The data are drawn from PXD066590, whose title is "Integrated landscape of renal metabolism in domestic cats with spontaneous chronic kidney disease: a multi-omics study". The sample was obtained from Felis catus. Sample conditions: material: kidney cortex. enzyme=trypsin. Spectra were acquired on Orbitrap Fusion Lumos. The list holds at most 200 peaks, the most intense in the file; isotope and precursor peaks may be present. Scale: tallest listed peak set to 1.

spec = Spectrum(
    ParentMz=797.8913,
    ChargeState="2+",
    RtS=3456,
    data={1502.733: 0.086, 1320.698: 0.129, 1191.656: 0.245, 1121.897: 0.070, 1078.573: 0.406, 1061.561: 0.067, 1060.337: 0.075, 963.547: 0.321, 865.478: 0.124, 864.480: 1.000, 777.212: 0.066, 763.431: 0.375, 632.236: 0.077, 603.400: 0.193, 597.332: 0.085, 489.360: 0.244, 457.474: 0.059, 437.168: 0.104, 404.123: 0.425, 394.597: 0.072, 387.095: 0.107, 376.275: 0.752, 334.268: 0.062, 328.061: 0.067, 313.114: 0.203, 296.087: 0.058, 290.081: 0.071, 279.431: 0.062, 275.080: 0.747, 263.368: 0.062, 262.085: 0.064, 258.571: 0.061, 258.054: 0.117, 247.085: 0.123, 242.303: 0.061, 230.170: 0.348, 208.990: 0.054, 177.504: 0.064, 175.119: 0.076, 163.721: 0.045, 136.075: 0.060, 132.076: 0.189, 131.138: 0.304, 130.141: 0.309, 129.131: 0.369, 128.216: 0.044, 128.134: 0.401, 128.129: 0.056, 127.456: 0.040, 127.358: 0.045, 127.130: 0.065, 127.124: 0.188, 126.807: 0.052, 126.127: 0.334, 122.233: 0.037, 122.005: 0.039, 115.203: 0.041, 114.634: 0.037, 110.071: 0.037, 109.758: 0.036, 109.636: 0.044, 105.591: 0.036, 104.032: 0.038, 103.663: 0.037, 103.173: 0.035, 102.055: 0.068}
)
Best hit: NC(cam)ELDVTC(cam)NIK(tmt) (prob. 99%)
Modified residues: carbamidomethylation on C2, carbamidomethylation on C8 and a TMT 6/10/11-plex tag on K11
Chemical formula: C62[13C]4H112N17[15N]O23S2
Matched intensity: 77%
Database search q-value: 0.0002
From protein: Coagulation factor IX (F9, Q6SA95)
Species: Felis catus
Neutral mass: 1593.768 Da
Stretches of unproven order: N1-C2
Peak identities: 376.28 is y1, 489.36 is y2, 603.40 is y3, 763.43 is y4, 864.48 is y5, 963.55 is y6, 1078.57 is y7, 1191.66 is y8, 1320.70 is y9, 275.08 is b2, 404.12 is b3, 632.24 is b5, 258.05 is b2-NH3, 387.10 is b3-NH3, 247.09 is a2, 262.09 is internal-TC(cam), 290.08 is internal-C(cam)E, 102.06 is E immonium, 230.17 is tag ion, 126.13 is reporter, 127.12 is reporter, 127.13 is reporter, 128.13 is reporter, 128.13 is reporter, 129.13 is reporter, 130.14 is reporter, 131.14 is reporter, 865.48 is y5 M+1